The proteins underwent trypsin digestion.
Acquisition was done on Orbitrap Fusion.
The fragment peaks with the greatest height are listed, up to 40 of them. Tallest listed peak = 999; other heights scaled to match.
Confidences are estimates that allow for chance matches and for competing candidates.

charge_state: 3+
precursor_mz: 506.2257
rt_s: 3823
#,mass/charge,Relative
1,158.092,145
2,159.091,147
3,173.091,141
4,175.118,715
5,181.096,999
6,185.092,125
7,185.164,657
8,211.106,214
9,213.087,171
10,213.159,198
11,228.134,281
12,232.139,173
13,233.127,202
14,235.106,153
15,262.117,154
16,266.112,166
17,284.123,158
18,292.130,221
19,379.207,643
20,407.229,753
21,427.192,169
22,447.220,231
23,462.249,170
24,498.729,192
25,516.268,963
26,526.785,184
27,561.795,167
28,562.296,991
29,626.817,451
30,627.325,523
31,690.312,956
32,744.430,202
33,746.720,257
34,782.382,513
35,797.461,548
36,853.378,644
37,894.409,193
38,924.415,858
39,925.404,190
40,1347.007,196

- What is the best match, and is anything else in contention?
  1. YQETAAYC(+71.04)HFGR	0.90

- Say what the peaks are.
  158.092 [y1-NH3+] | 175.118 [y1+] | 232.139 [y2+] | 292.130 [b2+] | 379.207 [y3+] | 427.192 [y6++] | 516.268 [y4+] | 690.312 [y5+] | 853.378 [y6+] | 924.415 [y7+]

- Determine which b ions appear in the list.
  b2.

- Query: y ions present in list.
  y1, y2, y3, y4, y5, y6 and y7.

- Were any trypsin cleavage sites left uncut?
  It has none.